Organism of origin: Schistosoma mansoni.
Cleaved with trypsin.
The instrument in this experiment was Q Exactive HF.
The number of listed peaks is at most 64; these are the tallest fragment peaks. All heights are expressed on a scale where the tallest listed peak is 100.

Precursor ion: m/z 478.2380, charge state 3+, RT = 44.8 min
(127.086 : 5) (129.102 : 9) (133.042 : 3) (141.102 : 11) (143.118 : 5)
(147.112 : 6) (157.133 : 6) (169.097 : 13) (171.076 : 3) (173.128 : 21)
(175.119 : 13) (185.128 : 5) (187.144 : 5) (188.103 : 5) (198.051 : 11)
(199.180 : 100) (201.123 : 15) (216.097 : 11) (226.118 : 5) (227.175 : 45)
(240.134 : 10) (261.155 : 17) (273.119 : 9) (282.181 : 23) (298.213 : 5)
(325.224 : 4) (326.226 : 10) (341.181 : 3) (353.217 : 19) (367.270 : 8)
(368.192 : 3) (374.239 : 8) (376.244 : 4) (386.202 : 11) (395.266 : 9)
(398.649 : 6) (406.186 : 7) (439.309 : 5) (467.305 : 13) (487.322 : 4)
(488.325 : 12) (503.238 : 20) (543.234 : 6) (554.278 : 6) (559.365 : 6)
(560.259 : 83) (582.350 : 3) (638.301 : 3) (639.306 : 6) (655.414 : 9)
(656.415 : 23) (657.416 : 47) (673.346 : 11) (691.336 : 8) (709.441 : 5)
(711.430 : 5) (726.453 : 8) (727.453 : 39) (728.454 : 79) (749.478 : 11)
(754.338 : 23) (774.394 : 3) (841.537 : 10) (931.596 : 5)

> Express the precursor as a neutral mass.
From (m/z − 1.00728) × 3 we get 1431.692 Da.

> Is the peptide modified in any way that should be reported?
Yes. Reportable: carbamidomethylation on C6 and carbamidomethylation on C12.

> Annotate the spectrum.
175.119 = y1 | 406.186 = y3 | 503.238 = y4 | 560.259 = y5 | 673.346 = y6 | 774.394 = y7 | 216.097 = b2 | 273.119 = b3 | 386.202 = b4 | 543.234 = y5-NH3 | 368.192 = b4-H2O | 188.103 = a2 | 226.118 = int. GPA | 133.042 = C(cam) immonium

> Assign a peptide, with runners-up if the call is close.
* NTGIIC[+57.0215]TIGPAC[+57.0215]R 0.99
Likely interfering peptide: IIAPALINK/2 at m/z 476.81, with 147.112 = y1 | 227.175 = b2 | 261.155 = y2 | 298.213 = b3 | 374.239 = y3 | 395.266 = b4 | 487.322 = y4 | 655.414 = y6 | 726.453 = y7